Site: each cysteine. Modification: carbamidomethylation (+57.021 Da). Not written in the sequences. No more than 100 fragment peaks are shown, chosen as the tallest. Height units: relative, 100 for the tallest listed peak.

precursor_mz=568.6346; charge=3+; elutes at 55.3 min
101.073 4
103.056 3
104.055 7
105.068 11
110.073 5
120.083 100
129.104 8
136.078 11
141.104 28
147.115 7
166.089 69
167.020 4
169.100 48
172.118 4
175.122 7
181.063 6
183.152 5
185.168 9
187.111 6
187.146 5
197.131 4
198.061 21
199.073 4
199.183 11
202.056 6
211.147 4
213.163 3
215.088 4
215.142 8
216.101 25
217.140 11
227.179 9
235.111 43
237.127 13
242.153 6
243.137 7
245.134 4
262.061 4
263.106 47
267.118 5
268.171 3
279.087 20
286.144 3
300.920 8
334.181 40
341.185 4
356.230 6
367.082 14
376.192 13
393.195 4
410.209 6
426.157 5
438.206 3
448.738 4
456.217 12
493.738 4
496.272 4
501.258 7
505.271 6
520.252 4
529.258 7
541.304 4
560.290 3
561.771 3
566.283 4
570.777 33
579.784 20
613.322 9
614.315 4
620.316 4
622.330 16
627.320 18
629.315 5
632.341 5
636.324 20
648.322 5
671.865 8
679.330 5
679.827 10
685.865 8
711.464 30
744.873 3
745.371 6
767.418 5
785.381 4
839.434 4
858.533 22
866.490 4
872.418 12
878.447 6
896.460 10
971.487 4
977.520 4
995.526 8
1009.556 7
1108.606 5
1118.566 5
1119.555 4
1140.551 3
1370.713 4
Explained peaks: y1 (166.089) | y2 (237.127) | y3 (334.181) | b2 (263.106) | b3 (376.192) | b8(2+) (493.738) | b9(2+) (529.258) | b10(2+) (579.784) | b11(2+) (636.324) | b12 (1370.713) | b12(2+) (685.865) | b9-H2O(2+) (520.252) | b10-H2O (1140.551) | b10-H2O(2+) (570.777) | b11-H2O(2+) (627.320) | a2 (235.111) | int. PA-CO (141.104) | int. PA (169.100) | int. LV-CO (185.168) | int. TL-CO (187.146) | int. VP (197.131) | int. LV (213.163) | int. TL (215.142) | int. LE (243.137) | int. VPA (268.171) | imm. H (110.073) | imm. F (120.083)
Assignment: DFLEKEHSATLVPAF
Confidence in the match: confident, 99%
Molecular formula: C79H118N18O24
Monoisotopic mass: 1702.8566 Da
Bond coverage: 9 of 14
From protein: Putative D-methionine-binding lipoprotein MetQ (BTBSAS_10049, A0A1D2LW49)
Taxon: Brochothrix thermosphacta
Likely co-fragmented peptide: SQIQEFVSHFYYR/3 at m/z 568.62, with y1 (175.122) | b2 (216.101) | y4 (648.322) | y5 (785.381) | y6 (872.418) | y7 (971.487)

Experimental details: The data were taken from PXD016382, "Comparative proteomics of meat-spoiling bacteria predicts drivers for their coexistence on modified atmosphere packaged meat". Sample details: material: bacterial cells; medium: meat simulation medium; time: exponential growth phase. Protein digestion was performed with trypsin. Instrument used: Q Exactive HF-X. Fragmentation used: HCD.